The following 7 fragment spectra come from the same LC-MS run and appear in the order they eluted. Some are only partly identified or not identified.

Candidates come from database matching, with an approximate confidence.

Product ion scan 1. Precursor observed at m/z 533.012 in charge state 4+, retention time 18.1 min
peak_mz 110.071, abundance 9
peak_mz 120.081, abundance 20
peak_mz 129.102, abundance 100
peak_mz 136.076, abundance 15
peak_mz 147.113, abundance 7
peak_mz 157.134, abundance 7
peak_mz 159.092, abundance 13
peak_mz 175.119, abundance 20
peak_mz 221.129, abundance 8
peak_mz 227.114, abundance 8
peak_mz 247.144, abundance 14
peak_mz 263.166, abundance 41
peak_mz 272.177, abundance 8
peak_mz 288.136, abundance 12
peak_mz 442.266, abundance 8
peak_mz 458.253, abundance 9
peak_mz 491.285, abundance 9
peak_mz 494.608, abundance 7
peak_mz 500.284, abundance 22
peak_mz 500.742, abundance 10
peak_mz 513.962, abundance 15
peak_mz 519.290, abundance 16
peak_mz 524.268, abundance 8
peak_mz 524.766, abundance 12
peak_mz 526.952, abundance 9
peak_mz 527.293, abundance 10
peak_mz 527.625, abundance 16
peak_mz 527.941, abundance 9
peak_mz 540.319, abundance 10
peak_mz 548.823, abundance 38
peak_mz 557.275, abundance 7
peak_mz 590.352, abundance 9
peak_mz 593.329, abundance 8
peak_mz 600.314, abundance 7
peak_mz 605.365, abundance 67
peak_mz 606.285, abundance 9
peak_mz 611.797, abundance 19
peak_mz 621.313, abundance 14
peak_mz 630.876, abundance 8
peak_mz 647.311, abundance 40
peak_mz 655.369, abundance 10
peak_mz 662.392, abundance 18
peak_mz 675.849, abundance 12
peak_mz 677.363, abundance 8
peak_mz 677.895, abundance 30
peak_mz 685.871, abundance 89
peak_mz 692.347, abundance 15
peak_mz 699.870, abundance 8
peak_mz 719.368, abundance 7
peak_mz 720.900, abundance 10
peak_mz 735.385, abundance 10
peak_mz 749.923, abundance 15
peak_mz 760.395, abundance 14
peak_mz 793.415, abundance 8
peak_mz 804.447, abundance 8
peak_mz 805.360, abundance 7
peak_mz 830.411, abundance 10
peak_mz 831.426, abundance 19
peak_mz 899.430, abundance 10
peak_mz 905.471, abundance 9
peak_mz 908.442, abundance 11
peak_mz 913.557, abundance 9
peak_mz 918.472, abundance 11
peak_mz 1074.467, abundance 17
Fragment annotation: 129.102 [y1-H2O] | 159.092 [imm. W] | 500.742 [y9^2] | 830.411 [b7] | 899.430 [y8] | 110.071 [imm. H] | 600.314 [b5] | 147.113 [y1] | 557.275 [y10^2]
Proposed sequence: KRGEETEWITSADDHNIK, good
Backbone bonds with an ion: 6 of 17 | Stretches of unproven order: K1-E5, T6-E7, S11-I17

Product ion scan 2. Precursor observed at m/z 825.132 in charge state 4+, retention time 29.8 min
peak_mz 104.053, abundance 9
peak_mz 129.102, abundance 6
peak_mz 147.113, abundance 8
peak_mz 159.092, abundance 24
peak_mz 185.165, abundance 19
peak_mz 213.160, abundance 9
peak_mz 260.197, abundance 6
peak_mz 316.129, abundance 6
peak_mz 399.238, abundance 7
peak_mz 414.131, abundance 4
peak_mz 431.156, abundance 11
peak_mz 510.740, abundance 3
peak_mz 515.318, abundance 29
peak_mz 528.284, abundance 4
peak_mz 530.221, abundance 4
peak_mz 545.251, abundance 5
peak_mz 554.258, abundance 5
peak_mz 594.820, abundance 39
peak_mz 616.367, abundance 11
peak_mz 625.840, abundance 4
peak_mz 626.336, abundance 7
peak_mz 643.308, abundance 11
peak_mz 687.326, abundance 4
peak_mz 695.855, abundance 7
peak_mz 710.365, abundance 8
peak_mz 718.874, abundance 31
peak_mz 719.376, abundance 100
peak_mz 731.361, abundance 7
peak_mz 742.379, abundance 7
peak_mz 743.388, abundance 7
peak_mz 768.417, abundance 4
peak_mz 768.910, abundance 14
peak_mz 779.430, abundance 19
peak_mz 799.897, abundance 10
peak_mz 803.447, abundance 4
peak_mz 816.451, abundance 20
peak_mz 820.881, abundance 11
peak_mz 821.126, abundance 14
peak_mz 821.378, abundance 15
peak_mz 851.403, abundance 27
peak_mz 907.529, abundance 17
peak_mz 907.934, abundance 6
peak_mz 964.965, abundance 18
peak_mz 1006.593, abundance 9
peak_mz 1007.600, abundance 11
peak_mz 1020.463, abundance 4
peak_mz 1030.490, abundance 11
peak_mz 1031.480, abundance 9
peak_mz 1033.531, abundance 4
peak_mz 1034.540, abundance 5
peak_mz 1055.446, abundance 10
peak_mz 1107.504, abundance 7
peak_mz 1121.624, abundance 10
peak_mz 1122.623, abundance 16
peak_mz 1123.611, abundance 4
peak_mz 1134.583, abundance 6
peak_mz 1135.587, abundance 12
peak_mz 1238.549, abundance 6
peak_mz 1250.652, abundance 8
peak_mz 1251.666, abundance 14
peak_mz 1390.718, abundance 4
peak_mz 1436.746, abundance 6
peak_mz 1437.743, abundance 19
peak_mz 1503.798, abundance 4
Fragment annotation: 594.820 [y11^2] | 851.403 [y16^2] | 816.451 [y8] | 964.965 [y18^2] | 821.378 [parent-NH3^4 iso2] | 821.126 [parent-NH3^4 iso1] | 1030.490 [y19^2] | 820.881 [parent-NH3^4] | 799.897 [y15^2] | 1055.446 [b20^2] | 104.053 [imm. M] | 731.361 [y14^2] | 1107.504 [b11] | 695.855 [y13^2] | 907.934 [y17^2] | 1238.549 [b12] | 554.258 [b11^2] | 545.251 [b11-H2O^2] | 1020.463 [b10] | 687.326 [y19^3] | 510.740 [b10^2]
Proposed sequence: GTIRGDFGTDSMMNICHASDSRESAAVELAR, good
Backbone bonds with an ion: 11 of 30 | Stretches of unproven order: G1-D10, S19-D20, S21-E23, S24-R31
Probable second peptide in the scan: LVWEDVKYTPGTLK, charge 2, m/z 824.95; its peaks: 147.113 [y1] | 213.160 [b2] | 260.197 [y2] | 399.238 [b3] | 515.318 [y5] | 528.284 [b4] | 616.367 [y6] | 643.308 [b5] | 742.379 [b6] | 779.430 [y7] | 907.529 [y8] | 1006.593 [y9] | 1033.531 [b8] | 1121.624 [y10] | 1134.583 [b9] | 1436.746 [y12]

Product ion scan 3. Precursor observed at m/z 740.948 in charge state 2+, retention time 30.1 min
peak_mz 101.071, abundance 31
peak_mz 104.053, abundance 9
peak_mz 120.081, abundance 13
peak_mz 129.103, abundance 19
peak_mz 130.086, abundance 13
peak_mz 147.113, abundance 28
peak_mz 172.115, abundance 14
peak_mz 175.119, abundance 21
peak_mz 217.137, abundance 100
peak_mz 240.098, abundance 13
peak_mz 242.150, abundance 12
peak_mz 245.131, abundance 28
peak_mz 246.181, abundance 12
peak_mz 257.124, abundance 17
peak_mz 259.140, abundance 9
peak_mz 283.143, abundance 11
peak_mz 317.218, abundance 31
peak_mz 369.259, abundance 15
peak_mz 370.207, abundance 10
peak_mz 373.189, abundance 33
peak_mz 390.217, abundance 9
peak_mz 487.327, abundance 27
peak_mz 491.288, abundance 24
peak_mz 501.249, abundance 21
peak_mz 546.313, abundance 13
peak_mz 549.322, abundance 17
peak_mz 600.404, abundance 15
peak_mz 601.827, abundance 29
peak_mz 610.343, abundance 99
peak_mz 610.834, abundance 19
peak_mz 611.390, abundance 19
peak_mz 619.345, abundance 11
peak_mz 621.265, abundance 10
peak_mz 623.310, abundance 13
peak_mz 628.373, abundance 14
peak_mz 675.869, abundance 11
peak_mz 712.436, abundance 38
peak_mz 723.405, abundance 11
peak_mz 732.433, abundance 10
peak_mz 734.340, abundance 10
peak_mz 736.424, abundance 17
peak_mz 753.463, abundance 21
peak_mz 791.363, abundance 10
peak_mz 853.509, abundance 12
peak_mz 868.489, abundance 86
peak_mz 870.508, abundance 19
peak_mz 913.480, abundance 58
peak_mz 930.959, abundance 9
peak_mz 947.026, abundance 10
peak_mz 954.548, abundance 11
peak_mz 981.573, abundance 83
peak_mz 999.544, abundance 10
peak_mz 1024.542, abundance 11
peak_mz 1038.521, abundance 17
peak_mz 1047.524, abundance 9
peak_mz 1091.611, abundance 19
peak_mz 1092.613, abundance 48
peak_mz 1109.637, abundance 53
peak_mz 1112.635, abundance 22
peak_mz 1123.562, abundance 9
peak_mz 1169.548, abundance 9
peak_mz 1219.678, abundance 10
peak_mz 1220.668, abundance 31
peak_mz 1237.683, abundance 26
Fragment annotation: 1112.635 [y10] | 175.119 [y1] | 870.508 [y8] | 611.390 [b5] | 369.259 [b3] | 628.373 [y6] | 853.509 [b7] | 723.405 [b6-NH3] | 732.433 [parent-NH3^2] | 999.544 [y9] | 259.140 [y2-NH3]
Proposed sequence: VLRIEELPAAITR, good
Backbone bonds with an ion: 5 of 12 | Stretches of unproven order: V1-R3, E6-L7, P8-T12

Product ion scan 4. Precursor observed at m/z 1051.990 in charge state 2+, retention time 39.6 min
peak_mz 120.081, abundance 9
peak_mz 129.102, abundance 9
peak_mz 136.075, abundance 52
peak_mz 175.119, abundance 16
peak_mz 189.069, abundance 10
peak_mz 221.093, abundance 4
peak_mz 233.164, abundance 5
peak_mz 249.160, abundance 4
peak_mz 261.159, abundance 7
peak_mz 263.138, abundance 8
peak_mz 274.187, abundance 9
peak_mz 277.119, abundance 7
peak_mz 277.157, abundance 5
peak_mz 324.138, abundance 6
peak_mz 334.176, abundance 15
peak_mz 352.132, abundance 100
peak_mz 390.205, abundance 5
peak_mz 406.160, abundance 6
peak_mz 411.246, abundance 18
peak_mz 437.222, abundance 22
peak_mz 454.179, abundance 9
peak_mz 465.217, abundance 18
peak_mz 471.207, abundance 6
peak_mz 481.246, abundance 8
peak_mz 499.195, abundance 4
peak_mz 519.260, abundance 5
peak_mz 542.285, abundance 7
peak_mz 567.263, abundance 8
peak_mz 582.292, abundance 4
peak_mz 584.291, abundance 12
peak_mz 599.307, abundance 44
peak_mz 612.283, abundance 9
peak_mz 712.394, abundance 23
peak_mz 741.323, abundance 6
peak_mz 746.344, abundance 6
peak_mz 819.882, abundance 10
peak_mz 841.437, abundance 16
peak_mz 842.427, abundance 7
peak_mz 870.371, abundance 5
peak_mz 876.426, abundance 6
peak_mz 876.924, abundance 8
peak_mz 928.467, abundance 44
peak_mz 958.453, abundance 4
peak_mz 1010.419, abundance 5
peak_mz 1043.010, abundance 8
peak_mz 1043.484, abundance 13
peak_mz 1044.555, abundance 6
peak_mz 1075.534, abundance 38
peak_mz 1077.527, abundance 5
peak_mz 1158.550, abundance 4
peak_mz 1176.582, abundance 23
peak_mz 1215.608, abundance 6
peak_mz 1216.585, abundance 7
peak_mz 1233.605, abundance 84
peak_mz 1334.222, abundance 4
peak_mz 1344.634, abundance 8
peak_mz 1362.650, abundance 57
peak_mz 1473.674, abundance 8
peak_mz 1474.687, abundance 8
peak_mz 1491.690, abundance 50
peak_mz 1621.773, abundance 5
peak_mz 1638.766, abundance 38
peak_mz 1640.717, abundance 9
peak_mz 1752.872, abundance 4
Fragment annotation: 352.132 [b3] | 1233.605 [y11] | 1362.650 [y12] | 136.075 [imm. Y] | 1491.690 [y13] | 599.307 [y5] | 928.467 [y8] | 1075.534 [y9] | 1638.766 [y14] | 1176.582 [y10] | 712.394 [y6] | 437.222 [a4] | 411.246 [y3] | 465.217 [b4] | 175.119 [y1] | 841.437 [y7] | 334.176 [internal-GYL] | 1043.484 [parent-NH3^2] | 584.291 [a5] | 819.882 [y14^2] | 189.069 [b2] | 274.187 [y2] | 120.081 [imm. F] | 612.283 [b5] | 1474.687 [y13-H2O iso1] | 876.924 [y15^2 iso1] | 1344.634 [y12-H2O] | 481.246 [internal-GYLF] | 1473.674 [y13-H2O] | 277.119 [internal-FE] | 542.285 [y4] | 1216.585 [y11-NH3] | 261.159 [internal-LF] | 741.323 [b6] | 324.138 [a3] | 406.160 [internal-FEE] | 876.426 [y15^2] | 746.344 [y13^2] | 390.205 [internal-LFE] | 233.164 [internal-LF-CO] | 870.371 [b7] | 1010.419 [b9-H2O] | 277.157 [internal-YL] | 249.160 [internal-YL-CO] | 221.093 [internal-GY]
Proposed sequence: MGYLFEEGTFSEIGMHVR, firm
Backbone bonds with an ion: 16 of 17 | Stretches of unproven order: M1-G2

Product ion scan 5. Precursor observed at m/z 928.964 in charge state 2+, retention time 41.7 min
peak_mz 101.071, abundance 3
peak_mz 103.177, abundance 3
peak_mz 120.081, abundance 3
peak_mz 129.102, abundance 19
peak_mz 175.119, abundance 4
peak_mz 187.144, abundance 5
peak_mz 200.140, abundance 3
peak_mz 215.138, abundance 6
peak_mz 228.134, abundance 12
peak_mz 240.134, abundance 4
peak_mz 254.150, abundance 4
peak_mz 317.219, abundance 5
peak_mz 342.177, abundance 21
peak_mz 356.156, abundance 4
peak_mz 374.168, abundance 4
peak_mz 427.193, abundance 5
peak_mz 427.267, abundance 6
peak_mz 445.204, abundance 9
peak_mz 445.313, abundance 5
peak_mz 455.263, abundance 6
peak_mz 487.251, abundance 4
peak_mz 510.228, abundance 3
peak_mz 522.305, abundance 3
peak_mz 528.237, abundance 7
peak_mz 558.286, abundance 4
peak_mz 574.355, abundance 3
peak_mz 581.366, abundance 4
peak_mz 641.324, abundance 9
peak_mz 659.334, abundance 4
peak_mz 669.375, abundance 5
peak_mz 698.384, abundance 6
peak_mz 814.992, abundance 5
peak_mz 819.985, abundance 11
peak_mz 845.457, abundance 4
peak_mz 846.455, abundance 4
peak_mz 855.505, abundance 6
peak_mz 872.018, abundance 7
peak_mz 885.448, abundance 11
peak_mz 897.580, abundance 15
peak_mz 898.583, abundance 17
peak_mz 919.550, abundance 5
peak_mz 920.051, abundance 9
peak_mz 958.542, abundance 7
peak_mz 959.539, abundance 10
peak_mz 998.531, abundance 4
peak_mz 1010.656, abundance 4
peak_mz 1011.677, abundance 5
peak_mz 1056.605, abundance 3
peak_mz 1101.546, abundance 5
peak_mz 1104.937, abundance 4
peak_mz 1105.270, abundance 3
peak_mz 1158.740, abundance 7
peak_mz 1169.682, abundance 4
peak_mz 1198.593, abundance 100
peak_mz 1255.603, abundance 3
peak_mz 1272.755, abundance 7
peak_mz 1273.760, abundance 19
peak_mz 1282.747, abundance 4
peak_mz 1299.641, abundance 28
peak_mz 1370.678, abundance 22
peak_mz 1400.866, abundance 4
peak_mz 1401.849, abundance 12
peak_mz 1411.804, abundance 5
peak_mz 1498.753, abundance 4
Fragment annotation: 1198.593 [y10] | 1299.641 [y11] | 1370.678 [y12] | 885.448 [y7] | 641.324 [b7-H2O] | 215.138 [b2] | 187.144 [a2] | 669.375 [y5] | 1101.546 [y9] | 659.334 [b7] | 374.168 [internal-TGSQ] | 254.150 [b3-H2O] | 175.119 [y1] | 558.286 [b6] | 487.251 [b5] | 998.531 [y8] | 120.081 [imm. F] | 522.305 [y4] | 101.071 [imm. Q]
Proposed sequence: ITGSQATPCISEFSLFR, firm
Backbone bonds with an ion: 10 of 16 | Stretches of unproven order: I1-T2, G3-Q5, S11-E12, S14-F16
Probable second peptide in the scan: INNLKDFLPLLEKVAK, charge 2, m/z 928.06; its peaks: 228.134 [b2] | 317.219 [y3] | 342.177 [b3] | 445.313 [y4] | 455.263 [b4] | 574.355 [y5] | 698.384 [b6] | 845.457 [b7] | 897.580 [y8] | 958.542 [b8] | 1010.656 [y9] | 1272.755 [y11]

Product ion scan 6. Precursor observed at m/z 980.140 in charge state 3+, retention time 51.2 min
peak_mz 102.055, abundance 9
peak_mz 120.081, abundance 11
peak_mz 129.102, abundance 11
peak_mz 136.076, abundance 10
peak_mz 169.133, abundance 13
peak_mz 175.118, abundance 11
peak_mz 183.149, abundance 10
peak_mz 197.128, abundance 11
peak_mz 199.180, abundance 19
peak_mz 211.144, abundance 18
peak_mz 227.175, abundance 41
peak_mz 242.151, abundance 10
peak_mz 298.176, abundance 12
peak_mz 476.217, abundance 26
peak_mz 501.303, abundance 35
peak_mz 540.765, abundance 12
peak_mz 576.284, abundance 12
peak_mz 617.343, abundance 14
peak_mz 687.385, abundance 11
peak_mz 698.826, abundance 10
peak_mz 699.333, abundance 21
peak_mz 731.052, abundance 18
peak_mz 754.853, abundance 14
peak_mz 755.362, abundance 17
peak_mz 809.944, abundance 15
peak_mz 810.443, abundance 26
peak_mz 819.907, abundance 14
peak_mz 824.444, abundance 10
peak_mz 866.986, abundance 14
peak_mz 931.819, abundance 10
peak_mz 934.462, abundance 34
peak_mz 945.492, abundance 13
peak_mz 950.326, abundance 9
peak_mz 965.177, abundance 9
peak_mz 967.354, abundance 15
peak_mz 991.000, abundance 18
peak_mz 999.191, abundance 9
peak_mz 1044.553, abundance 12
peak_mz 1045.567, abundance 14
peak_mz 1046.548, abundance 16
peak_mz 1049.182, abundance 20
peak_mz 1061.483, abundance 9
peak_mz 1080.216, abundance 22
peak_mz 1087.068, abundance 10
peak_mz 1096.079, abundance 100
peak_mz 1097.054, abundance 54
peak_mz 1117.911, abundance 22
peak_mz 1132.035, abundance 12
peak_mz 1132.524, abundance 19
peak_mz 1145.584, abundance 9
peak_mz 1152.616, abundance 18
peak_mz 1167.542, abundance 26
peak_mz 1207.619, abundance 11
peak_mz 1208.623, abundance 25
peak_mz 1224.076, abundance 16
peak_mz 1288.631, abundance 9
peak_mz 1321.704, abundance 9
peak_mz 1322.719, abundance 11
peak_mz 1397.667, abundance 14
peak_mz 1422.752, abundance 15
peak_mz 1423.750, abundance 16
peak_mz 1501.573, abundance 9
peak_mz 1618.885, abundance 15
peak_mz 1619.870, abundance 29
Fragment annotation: 501.303 [y5] | 1167.542 [y21^2] | 755.362 [y13^2] | 1224.076 [y22^2] | 819.907 [y14-H2O^2] | 576.284 [y10^2] | 1132.035 [y20^2] | 120.081 [imm. F] | 129.102 [y1-H2O] | 136.076 [imm. Y] | 242.151 [y5-H2O^2] | 102.055 [imm. E]
Proposed sequence: YSLQLAAAAMDFFKDDKEMFDPASVK, tentative

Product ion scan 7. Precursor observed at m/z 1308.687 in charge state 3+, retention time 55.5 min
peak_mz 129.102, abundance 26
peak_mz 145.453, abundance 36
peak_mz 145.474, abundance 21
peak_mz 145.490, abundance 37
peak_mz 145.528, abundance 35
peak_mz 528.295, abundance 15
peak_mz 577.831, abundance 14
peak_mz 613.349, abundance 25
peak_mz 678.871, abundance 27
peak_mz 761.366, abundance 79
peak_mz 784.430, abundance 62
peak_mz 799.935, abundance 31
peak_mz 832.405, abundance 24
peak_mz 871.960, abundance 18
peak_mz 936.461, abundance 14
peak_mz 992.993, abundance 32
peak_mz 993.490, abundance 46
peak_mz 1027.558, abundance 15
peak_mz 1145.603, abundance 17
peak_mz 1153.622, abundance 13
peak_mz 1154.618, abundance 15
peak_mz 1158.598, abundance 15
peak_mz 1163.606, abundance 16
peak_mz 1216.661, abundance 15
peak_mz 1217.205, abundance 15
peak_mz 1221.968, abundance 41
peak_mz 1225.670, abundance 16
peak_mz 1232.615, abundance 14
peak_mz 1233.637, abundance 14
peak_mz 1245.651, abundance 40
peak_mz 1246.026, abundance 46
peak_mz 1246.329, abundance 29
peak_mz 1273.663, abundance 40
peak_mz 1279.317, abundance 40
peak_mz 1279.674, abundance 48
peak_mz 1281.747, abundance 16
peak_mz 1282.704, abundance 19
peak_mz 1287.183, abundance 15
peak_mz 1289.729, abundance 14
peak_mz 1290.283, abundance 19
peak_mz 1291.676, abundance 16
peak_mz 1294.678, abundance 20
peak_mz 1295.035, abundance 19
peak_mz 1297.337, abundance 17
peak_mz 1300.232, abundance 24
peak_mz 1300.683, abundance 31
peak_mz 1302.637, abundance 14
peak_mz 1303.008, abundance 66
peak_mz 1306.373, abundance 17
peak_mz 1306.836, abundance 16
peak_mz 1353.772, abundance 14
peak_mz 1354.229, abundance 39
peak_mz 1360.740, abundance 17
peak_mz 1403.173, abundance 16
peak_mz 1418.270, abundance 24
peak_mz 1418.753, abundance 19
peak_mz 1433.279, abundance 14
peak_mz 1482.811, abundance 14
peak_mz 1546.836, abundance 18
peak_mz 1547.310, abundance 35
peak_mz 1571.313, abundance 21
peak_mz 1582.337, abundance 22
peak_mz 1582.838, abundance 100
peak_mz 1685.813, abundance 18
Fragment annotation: 761.366 [y8] | 1303.008 [parent-NH3^3] | 784.430 [b7] | 993.490 [y19^2 iso1] | 992.993 [y19^2] | 799.935 [b15^2] | 678.871 [b13^2] | 613.349 [b12^2] | 832.405 [y9] | 1582.337 [b29^2] | 1546.836 [b28^2] | 1163.606 [y22^2] | 528.295 [b10^2] | 936.461 [y18^2] | 577.831 [b11^2]
Proposed sequence: LGQRLTDSALVAMIEIIDLPREAAEKEEAPATTEATA, good
Backbone bonds with an ion: 10 of 36 | Stretches of unproven order: L1-D7, S8-L10, I14-E15, I16-D18, P20-E28, P30-A37

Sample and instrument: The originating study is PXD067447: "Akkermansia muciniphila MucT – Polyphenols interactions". The specimen is from Akkermansia muciniphila ATCC BAA-835. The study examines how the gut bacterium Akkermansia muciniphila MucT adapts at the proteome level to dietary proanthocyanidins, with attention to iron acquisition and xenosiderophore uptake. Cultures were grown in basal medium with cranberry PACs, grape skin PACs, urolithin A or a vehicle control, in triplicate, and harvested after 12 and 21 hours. Sample details: strain: MucT (ATCC BAA-835); material: cells; medium: basal medium; treatment: vehicle control; time: 12 h. Proteins were cut into peptides with trypsin. Mass spectrometer: Orbitrap Exploris 480. Fragmentation method: HCD.